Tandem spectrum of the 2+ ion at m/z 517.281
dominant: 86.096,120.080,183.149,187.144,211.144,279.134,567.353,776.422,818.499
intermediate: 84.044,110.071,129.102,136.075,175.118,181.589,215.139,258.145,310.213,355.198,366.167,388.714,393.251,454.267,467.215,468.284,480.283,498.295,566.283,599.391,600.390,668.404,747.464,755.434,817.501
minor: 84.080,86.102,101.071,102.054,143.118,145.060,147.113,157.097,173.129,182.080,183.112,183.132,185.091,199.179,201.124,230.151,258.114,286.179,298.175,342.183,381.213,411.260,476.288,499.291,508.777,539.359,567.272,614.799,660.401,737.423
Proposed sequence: SGIPIVTSPY (secure, 99%)
PTMs: none | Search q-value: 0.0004 | Protein match: Complement C3 (C3, P01024) | Species: Homo sapiens | Observed mass: 1032.547 Da
Interpreted peaks: 182.08 is y1 | 279.13 is y2 | 366.17 is y3 | 467.22 is y4 | 566.28 is y5 | 776.42 is y7 | 145.06 is b2 | 258.15 is b3 | 355.20 is b4 | 468.28 is b5 | 567.35 is b6 | 668.40 is b7 | 755.43 is b8 | 737.42 is b8-H2O | 230.15 is a3 | 539.36 is a6 | 508.78 is p-NH3²⁺ | 157.10 is internal SP-CO | 173.13 is internal VT-CO | 183.11 is internal VT-H2O | 183.15 is internal IP-CO | 185.09 is internal SP | 201.12 is internal VT | 211.14 is internal IP | 310.21 is internal PIV | 411.26 is internal PIVT | 498.30 is internal PIVTS | 86.10 is immonium L/I | 136.08 is immonium Y

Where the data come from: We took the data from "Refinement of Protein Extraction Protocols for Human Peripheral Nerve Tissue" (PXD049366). The analysed material came from Homo sapiens. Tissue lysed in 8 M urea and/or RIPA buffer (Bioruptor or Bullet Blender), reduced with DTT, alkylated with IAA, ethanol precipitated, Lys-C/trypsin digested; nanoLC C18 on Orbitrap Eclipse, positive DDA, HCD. The sample: material: sural nerve tissue, fresh frozen; extract: RIPA buffer then 8 M urea, Bullet Blender; dose: 10000 µg tissue. The digest was prepared with trypsin. Tandem mass spectra were obtained on Orbitrap Eclipse by means of HCD fragmentation.